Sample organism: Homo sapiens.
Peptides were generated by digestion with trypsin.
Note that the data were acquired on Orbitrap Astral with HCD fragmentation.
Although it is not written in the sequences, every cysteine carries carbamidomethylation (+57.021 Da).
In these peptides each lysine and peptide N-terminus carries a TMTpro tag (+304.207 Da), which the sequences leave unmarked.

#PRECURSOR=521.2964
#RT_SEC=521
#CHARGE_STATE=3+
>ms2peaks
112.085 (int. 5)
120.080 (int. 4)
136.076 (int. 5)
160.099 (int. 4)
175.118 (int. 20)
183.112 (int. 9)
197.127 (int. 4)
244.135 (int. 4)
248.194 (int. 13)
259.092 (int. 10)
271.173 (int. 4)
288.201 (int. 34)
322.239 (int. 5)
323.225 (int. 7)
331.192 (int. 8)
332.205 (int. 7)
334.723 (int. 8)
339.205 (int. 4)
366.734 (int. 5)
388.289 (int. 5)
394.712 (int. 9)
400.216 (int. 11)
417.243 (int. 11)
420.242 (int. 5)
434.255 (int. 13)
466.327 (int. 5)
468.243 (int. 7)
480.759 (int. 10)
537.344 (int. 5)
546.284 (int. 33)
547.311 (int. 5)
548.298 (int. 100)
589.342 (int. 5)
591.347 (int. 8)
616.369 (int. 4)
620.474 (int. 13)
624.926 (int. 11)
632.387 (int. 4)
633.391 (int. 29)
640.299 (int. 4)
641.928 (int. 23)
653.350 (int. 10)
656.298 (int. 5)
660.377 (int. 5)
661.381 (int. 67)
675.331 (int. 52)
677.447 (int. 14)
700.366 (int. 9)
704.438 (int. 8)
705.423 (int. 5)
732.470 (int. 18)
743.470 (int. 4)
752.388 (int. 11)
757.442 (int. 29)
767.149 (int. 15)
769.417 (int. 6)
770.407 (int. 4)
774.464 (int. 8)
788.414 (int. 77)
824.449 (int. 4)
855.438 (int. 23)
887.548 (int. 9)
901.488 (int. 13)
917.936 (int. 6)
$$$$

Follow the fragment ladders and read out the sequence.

The precursor at m/z 521.2964 with charge 3+ has a neutral mass of 1560.867 Da.

y ions in order from the C-terminus, measured from water plus a proton (19.018):
y1 175.118: +156.100 = R
y2 288.201: +113.083 = L/I
y3 417.243: +129.042 = E
y4 546.284: +129.041 = E
y5 675.331: +129.047 = E
y6 788.414: +113.083 = L/I
y7 901.488: +113.074 = L/I
Spacing between the final y ion and MH+: 660.39 = a gap, not read here

For the b series, read from the N-terminus and start from a proton (1.007):
b1 434.255: +433.248 = E with the terminal +304.21
b2 548.298: +114.043 = N
b3 661.381: +113.083 = L/I
b4 774.464: +113.083 = L/I
b5 887.548: +113.084 = L/I

matched_peptide = ENLLLEEELR; calculated_mass = 1560.868 Da. The masses do not tell L from I, so that choice is not read from the ladders.

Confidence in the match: 99%
Peaks accounted for: 175.118 y1 | 288.201 y2 | 417.243 y3 | 546.284 y4 | 675.331 y5 | 788.414 y6 | 394.712 y6++ | 901.488 y7 | 434.255 b1 | 548.298 b2 | 661.381 b3 | 774.464 b4 | 887.548 b5 | 271.173 y2-NH3 | 400.216 y3-NH3 | 770.407 y6-H2O | 757.442 b4-NH3 | 633.391 a3 | 259.092 int(EE) | 112.085 imm R-NH3